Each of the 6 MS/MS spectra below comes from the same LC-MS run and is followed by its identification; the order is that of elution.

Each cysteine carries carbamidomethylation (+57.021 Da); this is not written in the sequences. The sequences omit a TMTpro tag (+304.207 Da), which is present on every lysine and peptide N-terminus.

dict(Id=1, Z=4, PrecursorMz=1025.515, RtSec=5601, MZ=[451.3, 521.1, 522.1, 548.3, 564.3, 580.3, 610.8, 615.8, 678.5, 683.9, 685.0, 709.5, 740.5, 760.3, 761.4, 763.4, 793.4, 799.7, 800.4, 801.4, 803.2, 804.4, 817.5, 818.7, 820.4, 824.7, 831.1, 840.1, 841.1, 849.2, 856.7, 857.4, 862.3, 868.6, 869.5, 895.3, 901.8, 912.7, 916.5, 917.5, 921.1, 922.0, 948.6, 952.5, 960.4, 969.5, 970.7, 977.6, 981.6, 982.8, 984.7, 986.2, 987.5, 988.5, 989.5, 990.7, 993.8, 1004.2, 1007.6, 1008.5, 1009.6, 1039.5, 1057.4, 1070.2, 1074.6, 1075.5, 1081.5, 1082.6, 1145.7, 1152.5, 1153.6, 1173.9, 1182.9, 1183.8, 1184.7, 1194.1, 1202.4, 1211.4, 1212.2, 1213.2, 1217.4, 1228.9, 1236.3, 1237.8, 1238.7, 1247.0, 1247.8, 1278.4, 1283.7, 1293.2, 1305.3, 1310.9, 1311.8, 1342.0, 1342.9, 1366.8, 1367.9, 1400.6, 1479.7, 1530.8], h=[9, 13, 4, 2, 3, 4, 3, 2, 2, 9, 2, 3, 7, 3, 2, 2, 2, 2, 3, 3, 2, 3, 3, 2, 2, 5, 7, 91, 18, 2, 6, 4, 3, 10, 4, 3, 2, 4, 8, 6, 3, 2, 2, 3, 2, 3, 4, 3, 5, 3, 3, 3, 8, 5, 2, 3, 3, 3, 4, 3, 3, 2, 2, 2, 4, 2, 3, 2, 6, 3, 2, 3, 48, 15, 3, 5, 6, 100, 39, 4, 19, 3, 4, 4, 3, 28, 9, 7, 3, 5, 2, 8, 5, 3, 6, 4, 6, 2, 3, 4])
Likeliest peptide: DAGPN[Deamidated]GVASYELQAGPEAQELFGLQVAEDQEEK (highly likely)
PTMs: deamidation on N5 | Explained intensity: 50% | Cleavages seen: 17 of 32 | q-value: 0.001 | Taxon: Homo sapiens
Peak labels:
- 451.3: y1
- 548.3: b3
- 580.3: y2
- 683.9: b11 2+
- 709.5: y3
- 760.3: b5
- 817.5: b6
- 840.1: b14 2+
- 868.6: b15 2+
- 916.5: b7
- 917.5: b7 isotope
- 952.5: y5
- 987.5: b8
- 988.5: b8 isotope
- 1074.6: b9
- 1075.5: b9 isotope
- 1081.5: y6
- 1082.6: y6 isotope
- 1152.5: y7
- 1153.6: y7 isotope
- 1182.9: y18 2+
- 1211.4: y19 2+
- 1247.0: y20 2+
- 1479.7: b12

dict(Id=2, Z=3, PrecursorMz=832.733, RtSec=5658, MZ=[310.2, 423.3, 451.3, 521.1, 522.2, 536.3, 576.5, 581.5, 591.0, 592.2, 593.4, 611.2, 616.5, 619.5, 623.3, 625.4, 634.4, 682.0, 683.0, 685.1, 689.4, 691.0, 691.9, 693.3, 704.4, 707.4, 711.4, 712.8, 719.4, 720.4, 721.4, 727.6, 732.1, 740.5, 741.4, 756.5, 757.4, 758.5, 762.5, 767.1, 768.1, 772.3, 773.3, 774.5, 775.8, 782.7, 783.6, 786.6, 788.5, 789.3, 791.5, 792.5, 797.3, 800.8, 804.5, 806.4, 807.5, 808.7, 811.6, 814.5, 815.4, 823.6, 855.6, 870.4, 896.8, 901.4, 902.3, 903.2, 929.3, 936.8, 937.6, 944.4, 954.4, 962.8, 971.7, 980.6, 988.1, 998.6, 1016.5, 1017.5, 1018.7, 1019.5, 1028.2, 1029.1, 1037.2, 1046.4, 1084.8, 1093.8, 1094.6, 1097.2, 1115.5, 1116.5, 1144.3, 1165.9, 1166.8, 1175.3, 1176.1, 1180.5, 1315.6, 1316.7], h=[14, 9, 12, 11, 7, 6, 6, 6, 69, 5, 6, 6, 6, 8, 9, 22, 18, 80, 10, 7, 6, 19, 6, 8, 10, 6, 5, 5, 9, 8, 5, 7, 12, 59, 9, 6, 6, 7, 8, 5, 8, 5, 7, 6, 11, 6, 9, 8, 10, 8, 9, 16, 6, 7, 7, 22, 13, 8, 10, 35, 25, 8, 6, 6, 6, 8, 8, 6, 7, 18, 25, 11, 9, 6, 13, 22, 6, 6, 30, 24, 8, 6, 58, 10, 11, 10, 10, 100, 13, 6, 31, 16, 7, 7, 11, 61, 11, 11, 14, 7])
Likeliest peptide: SSPDDPNYSLVDDYSLLYQ picked at isotope +1 (highly likely)
PTMs: only the fixed ones | Explained intensity: 54% | Cleavages seen: 12 of 18 | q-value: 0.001 | Taxon: Homo sapiens
Peak labels:
- 310.2: y2
- 423.3: y3
- 451.3: a2
- 536.3: y4
- 591.0: b8 2+
- 623.3: y5
- 625.4: b9-H2O 2+
- 634.4: b9 2+
- 682.0: b10-H2O 2+
- 691.0: b10 2+
- 740.5: b11 2+
- 806.4: b5
- 807.5: b5 isotope
- 855.6: b13 2+
- 901.4: y7
- 936.8: b14 2+
- 971.7: b15-H2O 2+
- 980.6: b15 2+
- 1016.5: y8
- 1028.2: b16-H2O 2+
- 1037.2: b16 2+
- 1093.8: b17 2+
- 1115.5: y9
- 1116.5: y9 isotope
- 1175.3: b18 2+
- 1180.5: b8
- 1315.6: y11
- 1316.7: y11 isotope

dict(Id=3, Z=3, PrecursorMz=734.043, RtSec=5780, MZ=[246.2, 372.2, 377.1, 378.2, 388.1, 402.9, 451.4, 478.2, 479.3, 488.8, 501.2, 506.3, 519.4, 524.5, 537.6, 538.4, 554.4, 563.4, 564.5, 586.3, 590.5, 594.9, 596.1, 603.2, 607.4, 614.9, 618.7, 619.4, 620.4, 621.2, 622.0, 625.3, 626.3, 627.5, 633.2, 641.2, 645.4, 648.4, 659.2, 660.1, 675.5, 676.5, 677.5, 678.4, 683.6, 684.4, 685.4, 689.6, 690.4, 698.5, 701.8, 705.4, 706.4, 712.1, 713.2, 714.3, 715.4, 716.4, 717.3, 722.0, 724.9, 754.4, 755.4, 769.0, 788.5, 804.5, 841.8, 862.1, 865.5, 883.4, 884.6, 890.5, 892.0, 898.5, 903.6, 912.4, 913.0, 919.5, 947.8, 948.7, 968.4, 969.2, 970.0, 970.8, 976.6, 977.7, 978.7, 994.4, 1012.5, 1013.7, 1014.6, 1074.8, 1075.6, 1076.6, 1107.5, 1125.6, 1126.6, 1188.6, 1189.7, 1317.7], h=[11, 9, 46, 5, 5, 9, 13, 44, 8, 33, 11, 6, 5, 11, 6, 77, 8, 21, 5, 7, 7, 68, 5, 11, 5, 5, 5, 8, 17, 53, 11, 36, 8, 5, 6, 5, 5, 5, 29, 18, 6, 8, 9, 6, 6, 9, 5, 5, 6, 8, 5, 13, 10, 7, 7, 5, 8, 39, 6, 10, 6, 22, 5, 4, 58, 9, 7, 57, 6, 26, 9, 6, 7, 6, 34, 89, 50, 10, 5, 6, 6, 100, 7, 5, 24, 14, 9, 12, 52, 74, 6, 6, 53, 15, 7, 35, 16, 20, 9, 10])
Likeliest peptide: TLADVN[Deamidated]GVIEEEFTMAR (almost certain)
PTMs: deamidation on N6 | Explained intensity: 68% | Cleavages seen: 15 of 16 | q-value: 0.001 | Taxon: Homo sapiens
Peak labels:
- 246.2: y2
- 377.1: y3
- 402.9: b5 2+
- 478.2: y4
- 479.3: y4 isotope
- 488.8: b7 2+
- 519.4: b2
- 538.4: b8 2+
- 563.4: y9 2+
- 590.5: b3
- 594.9: b9 2+
- 607.4: y5-H2O
- 625.3: y5
- 626.3: y5 isotope
- 641.2: y11 2+
- 659.2: b10 2+
- 705.4: b4
- 754.4: y6
- 755.4: y6 isotope
- 788.5: b12 2+
- 804.5: b5
- 862.1: b13 2+
- 865.5: y7-H2O
- 883.4: y7
- 884.6: y7 isotope
- 903.6: b14-H2O 2+
- 912.4: b14 2+
- 919.5: b6
- 969.2: b15-H2O 2+
- 976.6: b7
- 977.7: b7 isotope
- 1012.5: y8
- 1013.7: b16 2+
- 1075.6: b8
- 1076.6: b8 isotope
- 1107.5: y9-H2O
- 1125.6: y9
- 1126.6: y9 isotope
- 1188.6: b9
- 1189.7: b9 isotope
- 1317.7: b10

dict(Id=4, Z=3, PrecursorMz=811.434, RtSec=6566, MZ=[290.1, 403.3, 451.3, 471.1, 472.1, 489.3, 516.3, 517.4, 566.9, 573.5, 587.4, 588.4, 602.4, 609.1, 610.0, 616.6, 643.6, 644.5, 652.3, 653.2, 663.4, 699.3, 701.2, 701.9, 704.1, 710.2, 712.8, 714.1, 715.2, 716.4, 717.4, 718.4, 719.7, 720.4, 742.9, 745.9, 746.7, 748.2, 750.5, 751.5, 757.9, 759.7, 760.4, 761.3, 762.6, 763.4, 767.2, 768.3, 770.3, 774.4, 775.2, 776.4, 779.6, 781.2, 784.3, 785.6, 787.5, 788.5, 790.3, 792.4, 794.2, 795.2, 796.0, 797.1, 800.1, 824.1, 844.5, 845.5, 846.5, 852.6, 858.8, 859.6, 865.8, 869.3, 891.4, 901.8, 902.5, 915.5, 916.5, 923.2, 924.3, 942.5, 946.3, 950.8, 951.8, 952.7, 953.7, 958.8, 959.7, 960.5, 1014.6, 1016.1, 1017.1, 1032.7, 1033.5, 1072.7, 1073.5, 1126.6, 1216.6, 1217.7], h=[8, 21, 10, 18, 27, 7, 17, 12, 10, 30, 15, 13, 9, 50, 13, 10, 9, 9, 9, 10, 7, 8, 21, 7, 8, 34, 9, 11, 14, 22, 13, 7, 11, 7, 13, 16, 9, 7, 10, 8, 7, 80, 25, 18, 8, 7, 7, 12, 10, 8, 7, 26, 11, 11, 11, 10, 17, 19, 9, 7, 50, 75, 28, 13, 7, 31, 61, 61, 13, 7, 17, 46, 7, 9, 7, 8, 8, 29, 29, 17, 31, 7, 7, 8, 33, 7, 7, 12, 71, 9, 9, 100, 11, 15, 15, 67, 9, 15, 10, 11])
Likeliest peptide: ALIN[Deamidated]ADELASDVAGAEALLDR (highly likely)
PTMs: deamidation on N4 | Explained intensity: 29% | Cleavages seen: 15 of 20 | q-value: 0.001 | Taxon: Homo sapiens
Peak labels:
- 290.1: y2
- 403.3: y3
- 489.3: b2
- 516.3: y4
- 573.5: b8 2+
- 587.4: y5
- 602.4: b3
- 609.1: y12 2+
- 652.3: b10 2+
- 710.2: b11 2+
- 716.4: y6
- 750.5: b12-H2O 2+
- 759.7: b12 2+
- 787.5: y7
- 788.5: b5
- 795.2: b13 2+
- 844.5: y8
- 915.5: y9
- 1014.6: y10 or b7-H2O
- 1216.6: y12 or b9

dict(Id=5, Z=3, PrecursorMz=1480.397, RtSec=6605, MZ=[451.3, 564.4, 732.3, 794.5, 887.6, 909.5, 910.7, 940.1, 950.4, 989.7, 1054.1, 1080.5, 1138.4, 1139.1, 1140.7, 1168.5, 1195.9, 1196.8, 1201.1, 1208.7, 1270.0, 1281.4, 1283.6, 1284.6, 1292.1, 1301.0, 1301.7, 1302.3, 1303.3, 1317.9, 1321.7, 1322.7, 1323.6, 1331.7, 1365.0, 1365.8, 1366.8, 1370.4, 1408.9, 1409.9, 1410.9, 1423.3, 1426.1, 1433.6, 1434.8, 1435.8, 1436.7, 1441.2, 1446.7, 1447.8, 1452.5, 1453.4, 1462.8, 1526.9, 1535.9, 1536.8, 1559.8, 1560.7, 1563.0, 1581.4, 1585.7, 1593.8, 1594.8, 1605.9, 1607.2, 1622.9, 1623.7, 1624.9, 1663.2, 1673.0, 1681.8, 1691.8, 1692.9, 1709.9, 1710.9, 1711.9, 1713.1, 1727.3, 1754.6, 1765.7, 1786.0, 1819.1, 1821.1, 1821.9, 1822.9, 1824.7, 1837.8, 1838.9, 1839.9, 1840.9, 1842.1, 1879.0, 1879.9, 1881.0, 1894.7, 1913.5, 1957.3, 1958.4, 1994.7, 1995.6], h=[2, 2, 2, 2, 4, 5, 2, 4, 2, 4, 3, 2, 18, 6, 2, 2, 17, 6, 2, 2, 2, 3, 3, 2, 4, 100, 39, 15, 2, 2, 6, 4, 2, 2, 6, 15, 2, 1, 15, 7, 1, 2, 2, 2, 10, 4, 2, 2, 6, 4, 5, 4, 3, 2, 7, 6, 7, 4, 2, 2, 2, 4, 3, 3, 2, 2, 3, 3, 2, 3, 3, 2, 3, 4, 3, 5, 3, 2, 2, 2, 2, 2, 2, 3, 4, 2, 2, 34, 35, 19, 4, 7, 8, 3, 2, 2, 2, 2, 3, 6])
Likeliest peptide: QGLEAM[Oxidation]EEILTSSEPLDPAEVGDLFYDCVDTEIK picked at isotope +1 (almost certain)
PTMs: oxidation on M6 | Explained intensity: 56% | Cleavages seen: 17 of 33 | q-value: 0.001 | Taxon: Homo sapiens
Peak labels:
- 564.4: y2
- 794.5: y4
- 909.5: y5
- 940.1: y13 2+
- 1054.1: y15 2+
- 1138.4: y17 2+
- 1195.9: y18 2+
- 1208.7: b8
- 1283.6: y8
- 1284.6: y8 isotope
- 1301.0: y20 2+
- 1321.7: b9
- 1322.7: b9 isotope
- 1408.9: y22 2+
- 1423.3: b24 2+
- 1434.8: b10
- 1435.8: b10 isotope
- 1446.7: y9
- 1447.8: y9 isotope
- 1535.9: b11
- 1536.8: b11 isotope
- 1593.8: y10
- 1594.8: y10 isotope
- 1622.9: b12
- 1692.9: b13-NH3
- 1709.9: b13
- 1710.9: b13 isotope
- 1822.9: b30 2+
- 1838.9: b14
- 1839.9: b14 isotope
- 1879.0: y13
- 1879.9: y13 isotope

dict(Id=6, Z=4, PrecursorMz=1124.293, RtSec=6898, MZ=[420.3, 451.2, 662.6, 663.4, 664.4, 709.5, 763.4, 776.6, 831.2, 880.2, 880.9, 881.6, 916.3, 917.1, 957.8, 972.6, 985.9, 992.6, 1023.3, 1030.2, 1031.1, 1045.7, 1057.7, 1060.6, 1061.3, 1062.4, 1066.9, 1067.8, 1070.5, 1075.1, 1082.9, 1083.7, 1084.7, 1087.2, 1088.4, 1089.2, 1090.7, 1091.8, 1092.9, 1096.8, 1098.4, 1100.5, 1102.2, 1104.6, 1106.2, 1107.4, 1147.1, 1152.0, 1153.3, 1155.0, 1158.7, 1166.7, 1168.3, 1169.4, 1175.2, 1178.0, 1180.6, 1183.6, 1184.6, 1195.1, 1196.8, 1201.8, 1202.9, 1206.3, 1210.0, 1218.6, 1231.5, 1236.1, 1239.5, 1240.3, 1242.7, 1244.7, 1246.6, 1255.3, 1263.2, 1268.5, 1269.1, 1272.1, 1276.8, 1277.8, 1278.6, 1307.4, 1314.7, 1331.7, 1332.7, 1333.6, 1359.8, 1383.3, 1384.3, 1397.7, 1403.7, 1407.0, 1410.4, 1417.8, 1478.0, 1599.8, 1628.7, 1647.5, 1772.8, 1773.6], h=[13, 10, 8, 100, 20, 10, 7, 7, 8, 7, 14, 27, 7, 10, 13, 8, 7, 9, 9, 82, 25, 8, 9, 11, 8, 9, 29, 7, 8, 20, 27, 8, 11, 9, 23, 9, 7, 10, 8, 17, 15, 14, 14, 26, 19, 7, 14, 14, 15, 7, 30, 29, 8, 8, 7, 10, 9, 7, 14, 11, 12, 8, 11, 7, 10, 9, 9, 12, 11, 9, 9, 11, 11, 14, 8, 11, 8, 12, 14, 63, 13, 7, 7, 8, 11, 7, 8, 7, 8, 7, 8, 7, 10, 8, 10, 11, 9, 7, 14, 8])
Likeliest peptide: DPPPFEGMEIDEVANINDM[Oxidation]DEYIELLYEDIPDK picked at isotope +1 (highly likely)
PTMs: oxidation on M19 | Explained intensity: 21% | Cleavages seen: 11 of 32 | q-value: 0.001 | Taxon: Homo sapiens
Peak labels:
- 420.3: b1
- 451.2: y1
- 663.4: y3
- 664.4: y3 isotope
- 776.6: y4
- 972.6: y13 2+
- 1030.2: b16 2+
- 1087.2: b17 2+
- 1183.6: y7
- 1331.7: y19 2+
- 1417.8: b10
- 1478.0: b23 2+

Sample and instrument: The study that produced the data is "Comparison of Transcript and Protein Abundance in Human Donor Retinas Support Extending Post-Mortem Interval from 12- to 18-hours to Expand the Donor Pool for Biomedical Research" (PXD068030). Derived from Homo sapiens. Experimental condition: material: retina (macular punch inferior to fovea); mixed in multiplex: post-mortem interval 12 h and 18 h, 7 donors; fraction: high pH fraction 20% acetonitrile. The peptides come from proteins digested with trypsin. Spectra were acquired by CID fragmentation; the instrument was Orbitrap Eclipse. Fragment masses are of low resolution, good to about 0.5 m/z.